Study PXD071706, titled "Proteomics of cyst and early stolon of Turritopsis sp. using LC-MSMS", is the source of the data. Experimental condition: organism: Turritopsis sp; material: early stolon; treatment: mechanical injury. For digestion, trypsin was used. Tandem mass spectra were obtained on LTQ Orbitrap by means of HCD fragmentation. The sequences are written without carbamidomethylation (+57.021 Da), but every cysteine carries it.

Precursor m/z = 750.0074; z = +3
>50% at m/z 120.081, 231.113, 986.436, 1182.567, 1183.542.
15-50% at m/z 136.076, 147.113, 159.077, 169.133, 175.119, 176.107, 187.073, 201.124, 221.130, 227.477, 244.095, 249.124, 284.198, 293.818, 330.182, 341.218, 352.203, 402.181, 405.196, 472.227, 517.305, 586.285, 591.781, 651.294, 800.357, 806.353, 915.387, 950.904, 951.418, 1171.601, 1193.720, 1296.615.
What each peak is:
175.119 y1+
800.357 y7+
915.387 y8+
986.436 y9+
1182.567 y11+
591.781 y11++
1296.615 y12+
806.353 y15++
950.904 y18++
249.124 b2+
231.113 b2-H2O+
330.182 b3-H2O+
221.130 a2+
159.077 int. TG
187.073 int. GE
201.124 int. TV
244.095 int. EN
120.081 imm F
Plausible peptides:
- FTVTGMGEENPVADNSTHEGR	highly likely, 90%
Mass error: +6.3 ppm
Explained intensity: 58%
Bond coverage: 9 of 20
Precursor neutral mass: 2247.000 Da
Stretches of unproven order: F1-T2, T4-M6, G7-E9, P11-V12, N15-G20